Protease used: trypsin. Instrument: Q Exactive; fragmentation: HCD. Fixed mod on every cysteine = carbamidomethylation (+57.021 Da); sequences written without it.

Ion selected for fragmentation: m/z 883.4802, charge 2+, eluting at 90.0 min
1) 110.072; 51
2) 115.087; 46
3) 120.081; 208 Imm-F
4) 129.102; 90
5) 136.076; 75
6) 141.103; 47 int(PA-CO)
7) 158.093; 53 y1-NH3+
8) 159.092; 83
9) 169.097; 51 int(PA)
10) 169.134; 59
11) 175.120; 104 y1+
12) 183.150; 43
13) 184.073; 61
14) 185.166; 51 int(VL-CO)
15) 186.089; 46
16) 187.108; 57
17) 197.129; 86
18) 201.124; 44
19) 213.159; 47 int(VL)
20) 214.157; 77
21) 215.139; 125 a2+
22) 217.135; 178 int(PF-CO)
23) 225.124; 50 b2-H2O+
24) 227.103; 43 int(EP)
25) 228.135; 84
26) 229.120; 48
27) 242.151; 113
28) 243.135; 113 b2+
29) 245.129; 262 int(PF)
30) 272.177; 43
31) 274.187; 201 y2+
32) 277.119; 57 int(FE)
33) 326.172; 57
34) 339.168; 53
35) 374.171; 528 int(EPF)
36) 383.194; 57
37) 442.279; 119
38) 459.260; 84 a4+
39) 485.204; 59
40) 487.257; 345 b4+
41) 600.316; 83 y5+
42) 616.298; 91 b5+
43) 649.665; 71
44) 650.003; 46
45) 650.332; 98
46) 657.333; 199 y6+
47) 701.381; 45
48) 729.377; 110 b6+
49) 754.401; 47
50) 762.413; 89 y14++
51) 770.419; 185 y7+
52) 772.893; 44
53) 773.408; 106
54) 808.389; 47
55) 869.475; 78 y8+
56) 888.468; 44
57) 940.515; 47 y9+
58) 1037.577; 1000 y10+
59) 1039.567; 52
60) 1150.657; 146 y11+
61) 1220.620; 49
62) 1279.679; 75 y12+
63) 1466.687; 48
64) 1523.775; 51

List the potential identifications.
IEPFELPAVLGPNDVR (prob. 0.99)

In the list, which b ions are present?
b2, b4, b5 and b6.

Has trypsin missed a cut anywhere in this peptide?
There are none.